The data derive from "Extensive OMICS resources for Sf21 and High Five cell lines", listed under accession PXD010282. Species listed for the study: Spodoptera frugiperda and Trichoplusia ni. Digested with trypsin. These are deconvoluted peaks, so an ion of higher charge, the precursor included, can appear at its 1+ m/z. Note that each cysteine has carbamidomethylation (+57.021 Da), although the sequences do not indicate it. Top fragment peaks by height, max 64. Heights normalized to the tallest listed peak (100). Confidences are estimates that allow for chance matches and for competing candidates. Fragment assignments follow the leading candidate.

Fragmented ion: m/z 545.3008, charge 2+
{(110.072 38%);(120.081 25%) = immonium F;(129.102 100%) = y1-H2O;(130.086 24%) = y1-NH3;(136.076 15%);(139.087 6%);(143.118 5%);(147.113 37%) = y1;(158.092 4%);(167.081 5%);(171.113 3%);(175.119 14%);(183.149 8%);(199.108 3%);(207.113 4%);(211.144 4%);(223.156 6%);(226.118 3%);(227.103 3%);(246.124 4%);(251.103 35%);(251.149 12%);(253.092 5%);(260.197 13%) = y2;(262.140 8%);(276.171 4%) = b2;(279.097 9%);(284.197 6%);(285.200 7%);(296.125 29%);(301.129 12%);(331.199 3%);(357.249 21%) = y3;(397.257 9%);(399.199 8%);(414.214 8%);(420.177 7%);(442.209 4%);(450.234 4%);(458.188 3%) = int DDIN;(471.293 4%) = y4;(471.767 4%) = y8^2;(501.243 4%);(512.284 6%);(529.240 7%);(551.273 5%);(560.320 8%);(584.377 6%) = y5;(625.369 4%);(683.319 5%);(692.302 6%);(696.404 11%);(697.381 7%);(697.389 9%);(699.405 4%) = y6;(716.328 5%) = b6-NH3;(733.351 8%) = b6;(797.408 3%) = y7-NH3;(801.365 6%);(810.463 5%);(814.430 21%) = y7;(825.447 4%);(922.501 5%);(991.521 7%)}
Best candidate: FKDDINPIK, high, 99%
Modifications: none | Chemical formula: C50H80N12O15 | Share of listed intensity explained: 42% | Precursor neutral mass: 1088.587 Da